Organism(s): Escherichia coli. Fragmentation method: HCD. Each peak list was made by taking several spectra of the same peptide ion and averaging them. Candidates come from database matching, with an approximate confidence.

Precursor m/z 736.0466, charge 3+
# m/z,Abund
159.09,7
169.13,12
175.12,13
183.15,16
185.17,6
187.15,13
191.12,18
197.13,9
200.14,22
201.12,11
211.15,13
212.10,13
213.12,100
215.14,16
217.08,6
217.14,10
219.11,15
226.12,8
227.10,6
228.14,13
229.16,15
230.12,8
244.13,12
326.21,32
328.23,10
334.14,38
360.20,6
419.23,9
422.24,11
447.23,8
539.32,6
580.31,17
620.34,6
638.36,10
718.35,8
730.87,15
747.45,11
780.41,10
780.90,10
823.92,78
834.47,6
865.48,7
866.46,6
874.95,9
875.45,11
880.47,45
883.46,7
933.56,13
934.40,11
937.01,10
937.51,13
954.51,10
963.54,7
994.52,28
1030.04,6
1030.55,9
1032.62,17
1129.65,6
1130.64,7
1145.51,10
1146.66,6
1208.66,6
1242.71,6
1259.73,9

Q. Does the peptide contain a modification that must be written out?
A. No reportable modification.

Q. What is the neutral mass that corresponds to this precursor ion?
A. M = (m/z − 1.00728) × 3 = 2205.118 Da.

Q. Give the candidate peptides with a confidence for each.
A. FADLISVSVDTLRNWEQGR
ID confidence: 99%

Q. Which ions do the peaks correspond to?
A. 159.09 (imm. W), 175.12 (y1), 191.12 (a2), 219.11 (b2), 334.14 (b3), 360.20 (y3), 419.23 (a4), 447.23 (b4), 580.31 (y9²⁺), 730.87 (y12²⁺), 780.41 (y13²⁺), 823.92 (y14²⁺), 880.47 (y15²⁺), 937.01 (y16²⁺), 937.51 (y16²⁺ iso1), 994.52 (y17²⁺), 1030.04 (y18²⁺), 1030.55 (y18²⁺ iso1)

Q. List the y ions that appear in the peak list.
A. y1, y3, y9, y12, y13, y14, y15, y16, y17 and y18.

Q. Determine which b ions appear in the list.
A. b2, b3 and b4.

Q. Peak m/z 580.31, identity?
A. At m/z 580.31: y9²⁺, corresponding to the last 9 residues (TLRNWEQGR), charge 2+.